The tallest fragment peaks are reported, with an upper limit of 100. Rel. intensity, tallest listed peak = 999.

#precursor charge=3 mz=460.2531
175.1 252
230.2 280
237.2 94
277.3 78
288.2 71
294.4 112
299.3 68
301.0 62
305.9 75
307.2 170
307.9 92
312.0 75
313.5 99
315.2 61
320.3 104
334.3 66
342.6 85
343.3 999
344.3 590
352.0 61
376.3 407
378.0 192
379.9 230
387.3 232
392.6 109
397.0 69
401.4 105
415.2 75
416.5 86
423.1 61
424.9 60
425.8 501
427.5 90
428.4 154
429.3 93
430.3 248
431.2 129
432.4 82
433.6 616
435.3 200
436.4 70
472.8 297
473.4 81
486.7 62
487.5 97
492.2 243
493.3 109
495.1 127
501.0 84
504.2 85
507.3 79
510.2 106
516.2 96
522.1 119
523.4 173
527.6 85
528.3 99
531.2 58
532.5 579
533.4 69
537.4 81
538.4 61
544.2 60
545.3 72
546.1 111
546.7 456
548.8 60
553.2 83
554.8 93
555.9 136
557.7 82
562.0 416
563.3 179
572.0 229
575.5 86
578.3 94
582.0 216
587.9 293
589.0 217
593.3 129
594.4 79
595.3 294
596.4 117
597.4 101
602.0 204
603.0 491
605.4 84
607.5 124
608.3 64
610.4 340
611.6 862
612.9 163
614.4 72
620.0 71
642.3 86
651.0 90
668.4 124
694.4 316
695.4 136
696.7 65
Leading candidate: [TMT6plex]-SRPDVC[Carbamidomethyl]FLR
Chance of being right: 98%
Competing matches: none
Modified residues: a TMT 6/10/11-plex tag on the N-terminus and carbamidomethylation on C6
Intensity explained: 22%
Bonds covered: 5 of 8
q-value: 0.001
Neutral mass: 1377.737 Da
Order taken from the database: S1-D4
Fragment assignments: 175.1 (y1) | 288.2 (y2) | 343.3 (b4++) | 435.3 (y3) | 436.4 (y3 iso1) | 472.8 (b6++) | 546.7 (b7++) | 595.3 (y4) | 596.4 (y4 iso1) | 603.0 (b8++) | 694.4 (y5) | 695.4 (y5 iso1)

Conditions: The sample was sourced from Pelagomonas calceolata. Recorded for this sample: strain: CCMP1756; material: cells; medium: Aquil synthetic seawater; mixed conditions: iron replete, deplete and resupply at high and low light, day and night, plus pooled reference; fraction: 10. The digest was prepared with trypsin. Instrument: LTQ Orbitrap Velos, CID. Fragment masses are of low resolution, good to about 0.5 m/z.